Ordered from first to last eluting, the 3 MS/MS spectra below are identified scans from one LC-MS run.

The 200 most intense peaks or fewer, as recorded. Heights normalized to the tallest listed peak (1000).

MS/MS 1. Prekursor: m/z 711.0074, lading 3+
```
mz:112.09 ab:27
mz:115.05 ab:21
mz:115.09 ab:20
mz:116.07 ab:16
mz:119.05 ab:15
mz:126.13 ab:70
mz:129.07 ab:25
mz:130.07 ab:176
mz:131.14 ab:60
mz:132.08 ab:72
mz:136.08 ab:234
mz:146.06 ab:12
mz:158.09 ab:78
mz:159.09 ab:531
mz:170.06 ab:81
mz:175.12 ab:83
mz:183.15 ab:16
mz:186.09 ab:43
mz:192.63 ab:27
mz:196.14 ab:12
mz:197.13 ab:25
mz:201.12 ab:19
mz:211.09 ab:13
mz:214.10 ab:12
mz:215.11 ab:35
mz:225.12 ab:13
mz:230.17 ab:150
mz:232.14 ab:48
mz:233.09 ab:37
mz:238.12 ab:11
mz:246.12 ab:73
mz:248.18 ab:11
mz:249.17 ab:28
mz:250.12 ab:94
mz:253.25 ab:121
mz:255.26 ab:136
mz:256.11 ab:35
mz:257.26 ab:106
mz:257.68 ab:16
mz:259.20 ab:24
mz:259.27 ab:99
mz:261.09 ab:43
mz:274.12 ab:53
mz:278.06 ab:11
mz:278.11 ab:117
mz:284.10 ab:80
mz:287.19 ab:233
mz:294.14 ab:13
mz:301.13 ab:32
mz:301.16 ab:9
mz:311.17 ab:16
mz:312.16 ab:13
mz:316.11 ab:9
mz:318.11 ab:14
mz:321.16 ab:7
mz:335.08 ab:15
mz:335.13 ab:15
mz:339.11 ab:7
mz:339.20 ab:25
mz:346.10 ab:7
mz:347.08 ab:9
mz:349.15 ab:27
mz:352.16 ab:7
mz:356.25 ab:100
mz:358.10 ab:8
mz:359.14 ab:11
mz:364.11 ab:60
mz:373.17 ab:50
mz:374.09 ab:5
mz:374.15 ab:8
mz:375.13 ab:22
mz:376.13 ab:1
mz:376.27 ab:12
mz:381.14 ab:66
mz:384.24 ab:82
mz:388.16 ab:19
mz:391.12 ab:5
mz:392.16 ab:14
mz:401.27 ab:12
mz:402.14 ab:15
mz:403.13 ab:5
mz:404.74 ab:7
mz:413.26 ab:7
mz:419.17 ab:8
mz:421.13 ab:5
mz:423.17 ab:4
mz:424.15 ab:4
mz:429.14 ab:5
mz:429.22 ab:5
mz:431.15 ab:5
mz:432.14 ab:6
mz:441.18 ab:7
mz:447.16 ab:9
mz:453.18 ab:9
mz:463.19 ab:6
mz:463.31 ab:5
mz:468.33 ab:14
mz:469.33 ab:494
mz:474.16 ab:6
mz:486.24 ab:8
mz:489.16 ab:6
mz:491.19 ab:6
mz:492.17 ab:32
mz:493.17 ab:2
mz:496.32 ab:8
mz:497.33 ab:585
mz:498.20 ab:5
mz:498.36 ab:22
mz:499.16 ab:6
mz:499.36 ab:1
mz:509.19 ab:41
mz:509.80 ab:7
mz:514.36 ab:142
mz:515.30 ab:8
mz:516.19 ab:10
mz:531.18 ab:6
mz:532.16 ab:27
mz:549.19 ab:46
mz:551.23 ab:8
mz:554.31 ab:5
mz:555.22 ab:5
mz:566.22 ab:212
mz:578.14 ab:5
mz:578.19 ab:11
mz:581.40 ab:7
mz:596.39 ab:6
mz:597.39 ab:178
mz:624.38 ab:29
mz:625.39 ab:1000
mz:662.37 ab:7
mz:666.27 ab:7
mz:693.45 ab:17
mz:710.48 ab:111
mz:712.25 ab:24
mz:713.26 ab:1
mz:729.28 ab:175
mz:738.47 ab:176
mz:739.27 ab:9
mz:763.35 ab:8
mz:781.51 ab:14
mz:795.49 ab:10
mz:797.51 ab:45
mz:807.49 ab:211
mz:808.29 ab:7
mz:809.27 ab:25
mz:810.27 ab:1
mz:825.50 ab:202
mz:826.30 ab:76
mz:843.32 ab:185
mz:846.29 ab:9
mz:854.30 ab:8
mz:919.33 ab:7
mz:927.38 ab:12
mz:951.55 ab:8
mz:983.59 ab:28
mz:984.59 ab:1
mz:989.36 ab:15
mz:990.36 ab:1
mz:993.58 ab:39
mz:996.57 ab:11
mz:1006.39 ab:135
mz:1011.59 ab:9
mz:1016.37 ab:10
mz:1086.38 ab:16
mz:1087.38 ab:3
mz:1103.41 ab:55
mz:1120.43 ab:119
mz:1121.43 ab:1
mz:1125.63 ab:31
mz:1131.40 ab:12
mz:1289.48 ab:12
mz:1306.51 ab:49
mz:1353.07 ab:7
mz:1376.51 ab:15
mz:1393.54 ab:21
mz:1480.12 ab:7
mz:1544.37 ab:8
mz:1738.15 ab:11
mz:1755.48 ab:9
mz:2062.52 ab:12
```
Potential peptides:
* [+229.1629]-GPIQISWNYNYGQC[+45.9877]GR: fairly high, 90%
Annotated peaks: 625.39 (b4); 497.33 (b3); 159.09 (W immonium); 469.33 (a3); 136.08 (Y immonium); 287.19 (b1); 566.22 (y5); 807.49 (b6-H2O); 825.50 (b6); 843.32 (y7); 597.39 (a4); 738.47 (b5); 729.28 (y6); 230.17 (cleaved tag); 1006.39 (y8); 1120.43 (y9); 278.11 (NY internal); 710.48 (a5); 356.25 (a2); 250.12 (NY-CO internal); 175.12 (y1); 384.24 (b2); 158.09 (y1-NH3); 826.30 (y7-NH3); 246.12 (SW-CO internal); 126.13 (reporter ion); 381.14 (y3); 131.14 (reporter ion); 364.11 (y3-NH3); 1103.41 (y9-NH3); 274.12 (SW internal); 1306.51 (y10); 232.14 (y2); 549.19 (y5-NH3); 797.51 (a6); 186.09 (GQ internal); 509.19 (y4); 993.58 (b7-H2O); 256.11 (SW-H2O internal); 215.11 (y2-NH3); 492.17 (y4-NH3); 301.13 (WN internal); 1125.63 (b8); 983.59 (a7); 112.09 (R-NH3 immonium); 349.15 (YGQ internal); 339.20 (PIQ internal); 259.20 (a1); 1393.54 (y11); 201.12 (IS internal); 388.16 (SWN internal); 335.13 (NYG internal); 335.08 (GQC[+45.9877] internal); 1376.51 (y11-NH3); 989.36 (y8-NH3); 392.16 (NYN internal); 1289.48 (y10-NH3); 278.06 (QC[+45.9877] internal); 1011.59 (b7); 551.23 (SWNY internal); 441.18 (YNY internal); 491.19 (y4-H2O); 463.19 (NYGQ internal); 498.20 (YNYG internal); 555.22 (NYNY internal); 493.17 (y4-NH3 13C); 1121.43 (y9 13C); 990.36 (y8-NH3 13C); 984.59 (a7 13C)

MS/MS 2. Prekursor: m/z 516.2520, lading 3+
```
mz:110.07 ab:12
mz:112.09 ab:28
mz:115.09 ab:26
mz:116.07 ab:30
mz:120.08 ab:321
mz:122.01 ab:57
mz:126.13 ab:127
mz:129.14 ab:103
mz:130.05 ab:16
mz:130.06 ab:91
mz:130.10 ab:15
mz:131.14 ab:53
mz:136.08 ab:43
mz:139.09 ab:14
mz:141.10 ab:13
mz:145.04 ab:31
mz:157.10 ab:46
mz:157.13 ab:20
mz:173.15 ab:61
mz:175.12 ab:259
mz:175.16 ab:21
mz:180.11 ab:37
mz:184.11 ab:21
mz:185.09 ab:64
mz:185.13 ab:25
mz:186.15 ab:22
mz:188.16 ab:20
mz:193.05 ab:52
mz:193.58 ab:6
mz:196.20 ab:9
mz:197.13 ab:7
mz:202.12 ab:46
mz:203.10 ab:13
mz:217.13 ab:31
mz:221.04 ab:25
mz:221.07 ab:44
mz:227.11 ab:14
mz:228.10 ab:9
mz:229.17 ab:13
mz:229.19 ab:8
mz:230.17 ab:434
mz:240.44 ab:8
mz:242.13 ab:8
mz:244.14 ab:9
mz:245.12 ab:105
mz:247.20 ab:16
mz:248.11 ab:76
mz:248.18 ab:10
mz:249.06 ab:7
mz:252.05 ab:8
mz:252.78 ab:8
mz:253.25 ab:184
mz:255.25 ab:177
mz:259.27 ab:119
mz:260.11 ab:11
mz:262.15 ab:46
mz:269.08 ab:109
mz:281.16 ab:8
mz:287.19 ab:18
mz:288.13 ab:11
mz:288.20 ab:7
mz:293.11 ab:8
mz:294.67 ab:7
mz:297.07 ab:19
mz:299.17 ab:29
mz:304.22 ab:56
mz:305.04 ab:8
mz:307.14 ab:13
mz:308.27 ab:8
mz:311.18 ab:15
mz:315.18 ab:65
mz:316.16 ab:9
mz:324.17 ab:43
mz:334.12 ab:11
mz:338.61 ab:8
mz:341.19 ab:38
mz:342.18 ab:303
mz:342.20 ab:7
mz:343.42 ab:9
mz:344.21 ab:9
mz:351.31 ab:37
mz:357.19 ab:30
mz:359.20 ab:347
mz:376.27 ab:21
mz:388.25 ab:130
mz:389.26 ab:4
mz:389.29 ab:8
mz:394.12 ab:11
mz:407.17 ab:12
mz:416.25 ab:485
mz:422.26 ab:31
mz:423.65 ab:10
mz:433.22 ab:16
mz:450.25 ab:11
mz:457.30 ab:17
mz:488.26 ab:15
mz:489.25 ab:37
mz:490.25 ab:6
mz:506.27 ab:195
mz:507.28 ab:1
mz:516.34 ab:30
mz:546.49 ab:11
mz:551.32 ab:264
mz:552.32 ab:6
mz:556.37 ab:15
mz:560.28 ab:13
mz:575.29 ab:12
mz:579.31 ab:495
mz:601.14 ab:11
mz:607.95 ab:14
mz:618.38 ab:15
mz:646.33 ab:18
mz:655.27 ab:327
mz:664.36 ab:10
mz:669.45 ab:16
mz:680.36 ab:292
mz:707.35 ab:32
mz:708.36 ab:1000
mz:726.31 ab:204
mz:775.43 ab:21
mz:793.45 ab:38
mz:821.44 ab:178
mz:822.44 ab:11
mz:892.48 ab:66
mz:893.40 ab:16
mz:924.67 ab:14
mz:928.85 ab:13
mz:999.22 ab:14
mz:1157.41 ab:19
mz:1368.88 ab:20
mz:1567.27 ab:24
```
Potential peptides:
* [+229.1629]-WYEIAC[+45.9877]FPSR: fairly high, 90%
Annotated peaks: 708.36 (b3); 579.31 (b2); 416.25 (b1); 230.17 (cleaved tag); 359.20 (y3); 655.27 (y5); 120.08 (F immonium); 342.18 (y3-NH3); 680.36 (a3); 551.32 (a2); 175.12 (y1); 726.31 (y6); 506.27 (y4); 821.44 (b4); 388.25 (a1); 126.13 (reporter ion); 269.08 (C[+45.9877]F-CO internal); 245.12 (y2-NH3); 129.14 (reporter ion); 892.48 (b5); 185.09 (PS internal); 131.14 (reporter ion); 193.05 (AC[+45.9877]-CO internal); 157.10 (PS-CO internal); 262.15 (y2); 136.08 (Y immonium); 793.45 (a4); 341.19 (y3-H2O); 180.11 (y3(2+)); 489.25 (y4-NH3); 112.09 (R-NH3 immonium); 185.13 (IA internal); 221.04 (AC[+45.9877] internal); 157.13 (IA-CO internal); 297.07 (C[+45.9877]F internal); 488.26 (y4-H2O); 822.44 (b4 13C); 394.12 (C[+45.9877]FP internal); 334.12 (IAC[+45.9877] internal); 244.14 (y2-H2O); 293.11 (YE internal); 342.20 (y3-H2O 13C); 552.32 (a2 13C); 490.25 (y4-NH3 13C); 389.26 (a1 13C); 507.28 (y4 13C)

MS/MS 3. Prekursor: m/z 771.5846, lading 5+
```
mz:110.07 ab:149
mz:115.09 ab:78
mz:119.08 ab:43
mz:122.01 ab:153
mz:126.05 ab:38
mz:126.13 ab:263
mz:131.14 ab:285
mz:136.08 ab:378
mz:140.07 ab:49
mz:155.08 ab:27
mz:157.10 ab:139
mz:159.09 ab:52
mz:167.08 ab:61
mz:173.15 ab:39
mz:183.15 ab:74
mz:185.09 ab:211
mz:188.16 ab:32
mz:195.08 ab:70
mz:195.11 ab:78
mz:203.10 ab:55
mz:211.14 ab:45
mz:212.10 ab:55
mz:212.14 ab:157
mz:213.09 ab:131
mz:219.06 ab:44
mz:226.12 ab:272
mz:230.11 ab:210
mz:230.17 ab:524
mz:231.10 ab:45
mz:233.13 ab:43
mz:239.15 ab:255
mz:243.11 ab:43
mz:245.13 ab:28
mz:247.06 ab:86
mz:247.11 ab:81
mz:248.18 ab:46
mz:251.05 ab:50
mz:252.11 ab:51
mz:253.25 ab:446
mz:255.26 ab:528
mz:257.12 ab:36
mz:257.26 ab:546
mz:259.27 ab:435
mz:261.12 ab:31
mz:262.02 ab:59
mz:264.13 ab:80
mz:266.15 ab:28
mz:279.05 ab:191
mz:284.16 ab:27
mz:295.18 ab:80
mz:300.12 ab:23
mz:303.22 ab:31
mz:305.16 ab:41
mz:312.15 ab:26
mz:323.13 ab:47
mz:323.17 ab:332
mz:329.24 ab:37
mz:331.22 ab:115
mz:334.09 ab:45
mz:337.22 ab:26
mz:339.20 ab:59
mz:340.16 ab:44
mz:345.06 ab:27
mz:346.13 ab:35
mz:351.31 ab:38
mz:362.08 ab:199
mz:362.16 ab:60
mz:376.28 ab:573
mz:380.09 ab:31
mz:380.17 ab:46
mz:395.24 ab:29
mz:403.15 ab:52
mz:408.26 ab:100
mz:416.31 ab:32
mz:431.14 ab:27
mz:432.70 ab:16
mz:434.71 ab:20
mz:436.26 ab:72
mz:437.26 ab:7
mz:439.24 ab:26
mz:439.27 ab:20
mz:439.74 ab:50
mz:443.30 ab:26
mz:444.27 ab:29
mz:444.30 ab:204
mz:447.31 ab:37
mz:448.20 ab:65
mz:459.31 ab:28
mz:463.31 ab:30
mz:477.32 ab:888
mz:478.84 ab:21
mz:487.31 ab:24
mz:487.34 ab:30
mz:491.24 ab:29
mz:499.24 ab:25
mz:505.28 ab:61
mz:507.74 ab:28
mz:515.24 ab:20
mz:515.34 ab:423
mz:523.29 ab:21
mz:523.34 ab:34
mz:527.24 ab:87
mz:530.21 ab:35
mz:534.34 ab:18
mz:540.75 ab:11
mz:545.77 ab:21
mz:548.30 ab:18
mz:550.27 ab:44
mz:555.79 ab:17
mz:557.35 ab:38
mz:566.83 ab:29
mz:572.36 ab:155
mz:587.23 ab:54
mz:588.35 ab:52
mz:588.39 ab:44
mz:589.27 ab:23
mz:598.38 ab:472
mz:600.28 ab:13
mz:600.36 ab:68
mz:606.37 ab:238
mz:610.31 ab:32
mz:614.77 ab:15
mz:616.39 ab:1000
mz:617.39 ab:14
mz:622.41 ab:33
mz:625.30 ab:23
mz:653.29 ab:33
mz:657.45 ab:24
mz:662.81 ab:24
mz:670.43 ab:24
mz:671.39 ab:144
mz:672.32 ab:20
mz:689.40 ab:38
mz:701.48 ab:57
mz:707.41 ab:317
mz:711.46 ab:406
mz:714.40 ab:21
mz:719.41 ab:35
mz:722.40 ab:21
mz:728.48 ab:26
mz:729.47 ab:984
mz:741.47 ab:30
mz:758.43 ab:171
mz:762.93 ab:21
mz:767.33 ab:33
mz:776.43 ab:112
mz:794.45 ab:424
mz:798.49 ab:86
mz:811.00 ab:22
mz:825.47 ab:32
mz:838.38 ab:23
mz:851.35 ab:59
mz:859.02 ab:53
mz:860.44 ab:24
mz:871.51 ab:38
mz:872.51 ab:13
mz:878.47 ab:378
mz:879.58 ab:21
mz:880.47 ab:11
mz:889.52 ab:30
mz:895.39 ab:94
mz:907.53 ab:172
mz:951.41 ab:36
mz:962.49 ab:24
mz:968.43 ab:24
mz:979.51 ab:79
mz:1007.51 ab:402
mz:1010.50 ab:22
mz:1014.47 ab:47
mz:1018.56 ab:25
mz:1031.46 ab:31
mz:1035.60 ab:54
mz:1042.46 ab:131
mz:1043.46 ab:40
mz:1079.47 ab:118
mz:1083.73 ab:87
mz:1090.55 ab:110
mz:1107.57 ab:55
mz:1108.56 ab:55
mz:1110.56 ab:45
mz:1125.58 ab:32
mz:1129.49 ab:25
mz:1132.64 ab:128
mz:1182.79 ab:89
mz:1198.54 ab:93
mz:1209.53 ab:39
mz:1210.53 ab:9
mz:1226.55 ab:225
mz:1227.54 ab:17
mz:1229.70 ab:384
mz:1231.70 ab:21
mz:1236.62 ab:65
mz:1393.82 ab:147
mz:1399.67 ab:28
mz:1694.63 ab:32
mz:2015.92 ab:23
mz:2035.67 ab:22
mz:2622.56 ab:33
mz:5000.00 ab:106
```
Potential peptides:
* [+229.1629]-TLATIC[+45.9877]ETQYPSPC[+45.9877]VGIHNQFPPQLSTETK[+229.1629]: fairly high, 90%
Annotated peaks: 616.39 (b4); 729.47 (b5); 477.32 (y2); 376.28 (y1); 230.17 (cleaved tag); 598.38 (b4-H2O); 794.45 (y5); 515.34 (b3); 711.46 (b5-H2O); 1007.51 (b7); 1229.70 (y9); 878.47 (b6); 136.08 (Y immonium); 323.17 (PPQ internal); 707.41 (y4); 131.14 (reporter ion); 226.12 (PQ internal); 126.13 (reporter ion); 606.37 (y3); 185.09 (PS internal); 230.11 (TQ internal); 444.30 (b2); 362.08 (C[+45.9877]ET-H2O internal); 279.05 (C[+45.9877]E internal); 907.53 (y6); 110.07 (H immonium); 157.10 (VG internal); 213.09 (ET-H2O internal); 1132.64 (y8); 331.22 (b1); 776.43 (y5-H2O); 1090.55 (b8-H2O); 527.24 (HNQF internal); 247.06 (PC[+45.9877] internal); 295.18 (y3-NH3(2+)); 979.51 (a7); 195.11 (PP internal); 436.26 (PPQL internal); 1236.62 (b9); 167.08 (PS-H2O internal); 339.20 (PQL internal); 701.48 (a5); 1108.56 (b8); 203.10 (ET-CO internal); 212.10 (TQ-H2O internal); 1035.60 (y7); 587.23 (PSPC[+45.9877]VG internal); 403.15 (PC[+45.9877]VG internal); 588.35 (y3-H2O); 252.11 (HN internal); 251.05 (C[+45.9877]E-CO internal); 380.17 (HNQ internal); 231.10 (ET internal); 334.09 (SPC[+45.9877] internal); 588.39 (a4); 219.06 (PC[+45.9877]-CO internal); 243.11 (NQ internal); 233.13 (YP-CO internal); 689.40 (y4-H2O); 530.21 (PSPC[+45.9877]V internal); 346.13 (PC[+45.9877]V internal); 653.29 (PC[+45.9877]VGIH internal); 416.31 (a2); 261.12 (YP internal); 380.09 (C[+45.9877]ET internal); 303.22 (a1); 487.34 (a3); 889.52 (y6-H2O); 566.83 (y8(2+)); 459.31 (y2-H2O); 245.13 (FP internal); 1399.67 (b10); 431.14 (PSPC[+45.9877] internal); 1018.56 (y7-NH3); 523.29 (PPQLS internal); 617.39 (b4 13C); 437.26 (PPQL internal 13C)

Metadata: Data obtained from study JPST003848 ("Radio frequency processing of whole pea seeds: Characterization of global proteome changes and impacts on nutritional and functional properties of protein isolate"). organism=Lathyrus oleraceus subsp. oleraceus. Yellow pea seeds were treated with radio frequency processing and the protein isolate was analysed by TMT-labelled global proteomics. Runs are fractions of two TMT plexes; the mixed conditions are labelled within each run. Protein isolate from pea seeds, TMT labelling, fractionation into 8 fractions per plex, LC-MS/MS on Q Exactive. Sample conditions: material: seed protein isolate. Cleaved with trypsin. The instrument in this experiment was Q Exactive.